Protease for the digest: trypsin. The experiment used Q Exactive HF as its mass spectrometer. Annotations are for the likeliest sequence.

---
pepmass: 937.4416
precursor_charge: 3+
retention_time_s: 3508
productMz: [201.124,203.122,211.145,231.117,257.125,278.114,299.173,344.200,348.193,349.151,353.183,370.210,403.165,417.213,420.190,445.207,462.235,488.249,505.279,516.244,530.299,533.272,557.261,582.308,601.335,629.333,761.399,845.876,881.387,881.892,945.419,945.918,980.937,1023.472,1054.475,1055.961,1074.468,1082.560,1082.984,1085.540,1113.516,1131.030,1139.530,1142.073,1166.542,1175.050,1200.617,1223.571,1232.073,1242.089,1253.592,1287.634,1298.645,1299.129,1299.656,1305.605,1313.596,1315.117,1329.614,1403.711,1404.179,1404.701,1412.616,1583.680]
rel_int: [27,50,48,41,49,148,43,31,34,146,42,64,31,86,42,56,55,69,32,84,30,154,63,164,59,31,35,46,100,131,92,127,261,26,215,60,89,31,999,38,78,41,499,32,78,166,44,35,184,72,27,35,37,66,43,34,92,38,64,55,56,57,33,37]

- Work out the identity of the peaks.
  582.308 is y4, 1113.516 is y8, 557.261 is y8(2+), 845.876 is y13(2+), 881.387 is y14(2+), 945.419 is y15(2+), 980.937 is y16(2+), 1054.475 is y17(2+), 1082.984 is y18(2+), 1139.530 is y19(2+), 1175.050 is y20(2+), 1232.073 is y21(2+), 1313.596 is y22(2+), 348.193 is b3, 462.235 is b4, 533.272 is b5, 1412.616 is y11-NH3, 1074.468 is y18-NH3(2+), 1166.542 is y20-NH3(2+), 1223.571 is y21-NH3(2+), 445.207 is b4-NH3, 516.244 is b5-NH3, 629.333 is b6-NH3, 505.279 is a5, 278.114 is int. YN, 299.173 is int. NAL, 349.151 is int. YNA, 420.190 is int. ANFS, 881.892 is y14(2+) 13C, 945.918 is y15(2+) 13C

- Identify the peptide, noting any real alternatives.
  ALYNALGFAQANFSNDMERDYIMR
Assignment confidence: 0.99

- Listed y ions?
  y4, y8, y13, y14, y15, y16, y17, y18, y19, y20, y21 and y22.

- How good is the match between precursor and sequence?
  Calculated m/z 937.4390 implies an error of +2.8 ppm.

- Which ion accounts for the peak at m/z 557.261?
  Ion y8(2+) is the peak at m/z 557.261: the last 8 residues (MERDYIMR), charge 2+.

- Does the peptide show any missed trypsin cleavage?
  The enzyme failed to cut after R19, giving a count of 1.